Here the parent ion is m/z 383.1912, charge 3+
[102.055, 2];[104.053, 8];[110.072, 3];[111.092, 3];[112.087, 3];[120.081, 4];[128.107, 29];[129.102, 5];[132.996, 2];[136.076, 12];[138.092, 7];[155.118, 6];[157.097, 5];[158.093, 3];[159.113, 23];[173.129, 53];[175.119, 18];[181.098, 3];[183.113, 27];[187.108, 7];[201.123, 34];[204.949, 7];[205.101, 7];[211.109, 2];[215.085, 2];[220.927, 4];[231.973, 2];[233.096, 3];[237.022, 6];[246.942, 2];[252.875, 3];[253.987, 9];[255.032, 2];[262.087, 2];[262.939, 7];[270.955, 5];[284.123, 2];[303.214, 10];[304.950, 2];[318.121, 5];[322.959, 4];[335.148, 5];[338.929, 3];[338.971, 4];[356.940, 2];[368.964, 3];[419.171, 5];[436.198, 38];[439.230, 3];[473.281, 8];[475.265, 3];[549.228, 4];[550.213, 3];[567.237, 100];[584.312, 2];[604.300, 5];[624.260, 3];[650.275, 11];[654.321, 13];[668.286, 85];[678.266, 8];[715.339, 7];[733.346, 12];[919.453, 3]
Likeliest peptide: EVSVEEGDKR
Certainty: fairly high
PTMs: none; Molecular formula: C46H78N14O20; Precursor error: +0.1 ppm; Matched intensity: 15%; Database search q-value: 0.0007; Neutral mass: 1146.552 Da
Peaks accounted for:
- 102.06: a1
- 112.09: Imm-R-NH3
- 158.09: y1-NH3
- 175.12: y1
- 201.12: a2
- 211.11: b2-H2O
- 303.21: y2
- 475.27: y4
- 604.30: y5
- 715.34: y6-H2O
- 733.35: y6
- 919.45: y8

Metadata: Proteolysis was carried out with trypsin. Which instrument? Orbitrap Fusion. Peaks come from MaxQuant's processed lists, in which most multiply charged fragments are given as 1+.